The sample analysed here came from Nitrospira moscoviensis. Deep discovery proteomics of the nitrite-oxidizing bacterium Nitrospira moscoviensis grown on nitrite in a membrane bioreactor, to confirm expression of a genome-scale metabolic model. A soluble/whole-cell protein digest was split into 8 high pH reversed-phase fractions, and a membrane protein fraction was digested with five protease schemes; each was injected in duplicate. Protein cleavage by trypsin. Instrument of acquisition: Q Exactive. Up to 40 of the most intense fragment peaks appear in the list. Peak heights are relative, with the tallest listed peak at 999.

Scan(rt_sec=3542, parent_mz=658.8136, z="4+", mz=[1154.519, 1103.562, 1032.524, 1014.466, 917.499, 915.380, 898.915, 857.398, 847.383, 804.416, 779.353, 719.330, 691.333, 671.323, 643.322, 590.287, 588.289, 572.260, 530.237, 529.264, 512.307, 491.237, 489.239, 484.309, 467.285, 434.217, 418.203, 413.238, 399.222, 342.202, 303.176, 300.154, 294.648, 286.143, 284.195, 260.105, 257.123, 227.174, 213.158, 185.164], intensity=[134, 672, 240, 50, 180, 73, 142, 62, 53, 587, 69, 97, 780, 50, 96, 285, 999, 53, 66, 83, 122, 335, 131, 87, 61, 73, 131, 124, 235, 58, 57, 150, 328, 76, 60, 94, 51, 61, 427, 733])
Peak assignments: 303.176 = y3 +AGR | 434.217 = y4 +M | 491.237 = y5 +G | 588.289 = y6 +P | 294.648 = y6 2+ | 719.330 = y7 +M | 530.237 = b5 | 643.322 = b6 +L | 779.353 = b14 2+ | 857.398 = b16 2+ +VG | 529.264 = y11-H2O 2+ | 898.915 = b17-H2O 2+ | 1014.466 = b19-NH3 2+ | 260.105 = GMA internal | 671.323 = PAEHHV internal
Interpretation: AAMQQLPAEHHVEDVGTVMPGMAGR (prob. 90%)
PTMs: none; Chemical formula: C110H178N34O35S3; Monoisotopic mass: 2631.2356 Da; Precursor error: -3.9 ppm; Share of listed intensity explained: 32%; Species: Nitrospira moscoviensis; Order not shown by the fragments: A1-Q5, P7-D14, V15-G16, T17-V18, A23-R25
Another precursor seems to contribute: LVADLITTAGADR (2+), giving 213.158 = b2 | 284.195 = b3 | 399.222 = b4 | 418.203 = y4 | 489.239 = y5 | 512.307 = b5 | 590.287 = y6 | 691.333 = y7 | 804.416 = y8 | 917.499 = y9 | 1032.524 = y10 | 1103.562 = y11